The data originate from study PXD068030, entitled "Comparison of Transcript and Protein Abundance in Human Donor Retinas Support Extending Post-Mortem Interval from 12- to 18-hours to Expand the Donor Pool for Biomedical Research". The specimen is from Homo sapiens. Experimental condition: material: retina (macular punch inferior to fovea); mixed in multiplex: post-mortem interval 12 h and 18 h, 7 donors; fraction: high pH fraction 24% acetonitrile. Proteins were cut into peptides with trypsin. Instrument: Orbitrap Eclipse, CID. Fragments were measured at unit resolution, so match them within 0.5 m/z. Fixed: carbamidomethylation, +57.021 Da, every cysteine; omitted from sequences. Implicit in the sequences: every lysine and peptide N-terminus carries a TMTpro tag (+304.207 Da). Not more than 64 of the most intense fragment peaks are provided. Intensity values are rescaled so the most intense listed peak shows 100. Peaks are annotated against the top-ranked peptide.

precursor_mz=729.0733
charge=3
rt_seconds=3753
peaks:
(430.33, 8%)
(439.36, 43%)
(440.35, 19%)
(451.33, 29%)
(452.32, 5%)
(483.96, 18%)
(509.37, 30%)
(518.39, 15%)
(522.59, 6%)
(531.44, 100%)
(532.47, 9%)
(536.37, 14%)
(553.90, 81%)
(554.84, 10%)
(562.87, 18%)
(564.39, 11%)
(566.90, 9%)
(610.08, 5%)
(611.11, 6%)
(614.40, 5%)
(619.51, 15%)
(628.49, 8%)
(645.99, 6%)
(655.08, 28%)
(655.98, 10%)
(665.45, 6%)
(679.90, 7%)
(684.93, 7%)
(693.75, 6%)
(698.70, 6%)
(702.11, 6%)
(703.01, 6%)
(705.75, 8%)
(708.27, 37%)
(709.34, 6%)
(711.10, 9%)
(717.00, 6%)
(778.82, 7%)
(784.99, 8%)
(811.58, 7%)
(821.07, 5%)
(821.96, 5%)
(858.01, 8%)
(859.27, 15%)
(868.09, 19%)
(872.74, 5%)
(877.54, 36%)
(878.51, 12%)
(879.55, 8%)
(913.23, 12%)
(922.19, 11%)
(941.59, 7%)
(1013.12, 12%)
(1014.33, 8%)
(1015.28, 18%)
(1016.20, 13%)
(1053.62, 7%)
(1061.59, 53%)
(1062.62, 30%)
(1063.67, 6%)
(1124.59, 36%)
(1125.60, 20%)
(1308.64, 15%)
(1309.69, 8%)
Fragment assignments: 451.33 = y1, 564.39 = y2, 665.45 = y3, 877.54 = y5, 439.36 = y5++, 1061.59 = y7, 531.44 = y7++, 566.90 = y8++, 483.96 = b6++, 1053.62 = b7, 1124.59 = b8, 562.87 = b8++, 619.51 = b9++, 1308.64 = b10, 655.08 = b10++, 811.58 = b13++, 868.09 = b14++, 518.39 = b7-H2O++, 553.90 = b8-H2O++, 452.32 = y1 iso1, 878.51 = y5 iso1, 1062.62 = y7 iso1, 1125.60 = b8 iso1, 1309.69 = b10 iso1
First choice: ADLQFSSAP(ox)APDTLK
Conf.: fair, 75%
Other contenders: something unlisted (speculative, 25%)